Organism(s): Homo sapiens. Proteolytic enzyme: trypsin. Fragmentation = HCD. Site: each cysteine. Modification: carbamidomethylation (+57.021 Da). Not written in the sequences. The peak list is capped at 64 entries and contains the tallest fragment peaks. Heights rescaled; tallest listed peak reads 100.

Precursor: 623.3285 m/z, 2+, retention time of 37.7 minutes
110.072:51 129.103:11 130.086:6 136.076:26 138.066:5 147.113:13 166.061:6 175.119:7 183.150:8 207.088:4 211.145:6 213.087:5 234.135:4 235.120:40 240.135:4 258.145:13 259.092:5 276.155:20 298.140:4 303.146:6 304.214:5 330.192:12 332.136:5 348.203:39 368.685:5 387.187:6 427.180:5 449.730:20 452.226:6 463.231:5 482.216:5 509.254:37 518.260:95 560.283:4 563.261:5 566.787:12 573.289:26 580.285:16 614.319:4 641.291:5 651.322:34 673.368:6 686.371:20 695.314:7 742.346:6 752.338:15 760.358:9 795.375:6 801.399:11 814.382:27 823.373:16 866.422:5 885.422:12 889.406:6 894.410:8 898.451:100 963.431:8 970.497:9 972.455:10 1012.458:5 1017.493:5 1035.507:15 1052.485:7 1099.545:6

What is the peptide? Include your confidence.
LPHPDLPAEEK (0.99)

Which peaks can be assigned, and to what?
- y_8+, 898.451
- y_9++, 518.260
- imm H, 110.072
- int(PH), 235.120
- b_3+, 348.203
- y_9-H2O++, 509.254
- y_5+, 573.289
- y_2+, 276.155
- y_6+, 686.371
- y_8++, 449.730
- y_9+, 1035.507
- y_2-H2O+, 258.145
- y_1+, 147.113
- b_3-H2O+, 330.192
- y_10++, 566.787
- y_7+, 801.399
- y_1-H2O+, 129.103
- b_9+, 970.497
- a_2+, 183.150
- b_10+, 1099.545
- y_1-NH3+, 130.086
- b_2+, 211.145
- y_3-H2O+, 387.187
- b_6+, 673.368
- int(PAEE), 427.180
- int(HPDL), 463.231
- y_9-H2O+, 1017.493
- int(EE), 259.092
- int(PD), 213.087
- int(PAE), 298.140
- precursor-H2O++, 614.319
- b_5+, 560.283

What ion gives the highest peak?
That peak, m/z 898.451, is y_8+: the last 8 residues (PDLPAEEK), charge 1+.